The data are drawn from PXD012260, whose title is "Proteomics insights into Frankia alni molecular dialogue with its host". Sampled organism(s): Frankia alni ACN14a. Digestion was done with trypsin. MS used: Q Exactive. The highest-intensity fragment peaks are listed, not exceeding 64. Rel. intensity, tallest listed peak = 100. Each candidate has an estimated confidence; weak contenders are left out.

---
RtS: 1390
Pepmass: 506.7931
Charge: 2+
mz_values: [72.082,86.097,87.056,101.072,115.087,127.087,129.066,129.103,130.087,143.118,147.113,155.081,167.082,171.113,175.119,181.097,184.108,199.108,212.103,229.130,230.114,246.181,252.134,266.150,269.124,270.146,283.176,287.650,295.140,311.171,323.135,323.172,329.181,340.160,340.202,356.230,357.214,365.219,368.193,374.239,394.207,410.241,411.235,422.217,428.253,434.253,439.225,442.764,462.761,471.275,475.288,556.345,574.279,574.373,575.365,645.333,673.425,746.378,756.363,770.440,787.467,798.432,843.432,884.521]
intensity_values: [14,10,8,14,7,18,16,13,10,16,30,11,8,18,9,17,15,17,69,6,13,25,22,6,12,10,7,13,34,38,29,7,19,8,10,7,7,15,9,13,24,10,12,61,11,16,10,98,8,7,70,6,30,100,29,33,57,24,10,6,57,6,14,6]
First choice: AGPNVVTQVK
Certainty: 99%
Other possibilities: none
Mods: none; Bonds covered: 9 of 9; Neutral mass: 1011.572 Da; Stretches of unproven order: none
Assigned peaks:
V immonium 72.082
N immonium 87.056
a2 101.072
b2 129.066
y1-H2O 129.103
y1-NH3 130.087
y1 147.113
y2 246.181
int(GPN) 269.124
int(PNV) 311.171
b4-NH3 323.135
int(VTQ) 329.181
b4 340.160
y3-H2O 356.230
y3-NH3 357.214
int(GPNV) 368.193
y3 374.239
int(PNVV) 410.241
a5 411.235
int(VVTQ) 428.253
y8-NH3^2 434.253
b5 439.225
y8^2 442.764
y9-NH3^2 462.761
y9^2 471.275
y4 475.288
y5-H2O 556.345
y6 673.425
y7-NH3 770.440
y7 787.467
y8 884.521